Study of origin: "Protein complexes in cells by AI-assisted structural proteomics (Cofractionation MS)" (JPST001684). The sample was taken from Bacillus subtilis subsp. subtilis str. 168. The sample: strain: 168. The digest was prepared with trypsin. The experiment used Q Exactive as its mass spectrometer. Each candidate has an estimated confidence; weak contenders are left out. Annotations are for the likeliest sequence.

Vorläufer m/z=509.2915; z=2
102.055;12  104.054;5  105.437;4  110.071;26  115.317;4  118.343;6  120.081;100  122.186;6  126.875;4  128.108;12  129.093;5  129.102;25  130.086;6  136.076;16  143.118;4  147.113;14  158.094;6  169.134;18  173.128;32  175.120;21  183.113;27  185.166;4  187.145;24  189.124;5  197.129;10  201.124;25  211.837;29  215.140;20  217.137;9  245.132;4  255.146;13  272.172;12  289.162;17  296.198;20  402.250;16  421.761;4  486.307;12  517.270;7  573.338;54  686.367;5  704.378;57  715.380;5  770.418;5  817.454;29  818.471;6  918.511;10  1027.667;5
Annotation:
  175.120 y1 +R
  272.172 y2 +P
  486.307 y4 +TL
  573.338 y5 +S
  704.378 y6 +M
  918.511 y8 +TL
  201.124 b2 +VT
  158.094 y1-NH3
  255.146 y2-NH3
  686.367 y6-H2O
  183.113 b2-H2O
  296.198 b3-H2O
  173.128 a2
  187.145 int(TL-CO)
  197.129 int(TL-H2O)
  215.140 int(TL)
  217.137 int(LM-CO)
  245.132 int(LM)
  104.054 imm. M
Sequence: VTLMSTLPR
Confidence in the match: 0.99
Calculated mass: 1016.5689 Da
Precursor error: -0.4 ppm
Backbone bonds with an ion: 7 of 8
Protein: SPbeta prophage-derived uncharacterized protein YokC (yokC, O32004)
Protein positions: 22-30
Observed mass: 1016.568 Da
Order taken from the database: T6-L7